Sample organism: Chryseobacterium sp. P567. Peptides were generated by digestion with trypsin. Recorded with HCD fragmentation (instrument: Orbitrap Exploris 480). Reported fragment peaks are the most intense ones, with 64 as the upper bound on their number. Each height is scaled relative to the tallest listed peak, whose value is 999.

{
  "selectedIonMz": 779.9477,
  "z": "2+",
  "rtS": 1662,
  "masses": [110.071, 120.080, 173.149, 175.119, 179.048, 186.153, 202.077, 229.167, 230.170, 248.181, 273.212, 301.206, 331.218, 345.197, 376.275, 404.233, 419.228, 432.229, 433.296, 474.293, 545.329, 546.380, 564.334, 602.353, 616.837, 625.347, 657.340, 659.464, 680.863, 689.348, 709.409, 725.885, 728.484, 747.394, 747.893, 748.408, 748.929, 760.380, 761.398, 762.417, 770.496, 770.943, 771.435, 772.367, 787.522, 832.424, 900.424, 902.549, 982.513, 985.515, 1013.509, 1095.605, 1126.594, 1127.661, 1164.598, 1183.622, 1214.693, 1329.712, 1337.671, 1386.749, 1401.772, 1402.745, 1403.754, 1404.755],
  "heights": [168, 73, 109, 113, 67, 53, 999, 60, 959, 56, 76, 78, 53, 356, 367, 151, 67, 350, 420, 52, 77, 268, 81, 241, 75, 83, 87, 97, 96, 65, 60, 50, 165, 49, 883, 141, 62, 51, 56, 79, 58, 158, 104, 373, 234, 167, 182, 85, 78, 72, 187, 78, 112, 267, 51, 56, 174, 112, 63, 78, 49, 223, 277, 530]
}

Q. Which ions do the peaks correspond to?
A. 230.170 is intact tag, 433.296 is y2, 772.367 is b6, 376.275 is y1, 345.197 is b1, 432.229 is b2, 546.380 is y3, 1127.661 is y9, 787.522 is y5, 1013.509 is b8, 900.424 is b7, 1214.693 is y10, 770.943 is parent-H2O(2+), 404.233 is a2, 1126.594 is b9, 771.435 is parent-NH3(2+), 659.464 is y4, 657.340 is b5, 902.549 is y6, 564.334 is y9(2+), 985.515 is a8, 770.496 is y5-NH3, 1183.622 is b10

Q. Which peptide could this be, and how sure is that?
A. [+229.1629]-DSPGADQLIGK[+229.1629]
Match probability: 99%

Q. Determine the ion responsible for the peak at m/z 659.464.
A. What appears at m/z 659.464 is y4, namely the last 4 residues (LIGK), charge 1+.

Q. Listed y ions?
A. y1, y2, y3, y4, y5, y6, y9 and y10.

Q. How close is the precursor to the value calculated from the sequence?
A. The theoretical value, m/z 779.9457, yields a relative error of +2.6 ppm.

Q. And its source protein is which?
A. DNA translocase FtsK (EU348_22085, A0A411DTH7, Chryseobacterium indologenes), residues 712 to 722 (not unique: other genes encoding it, 5).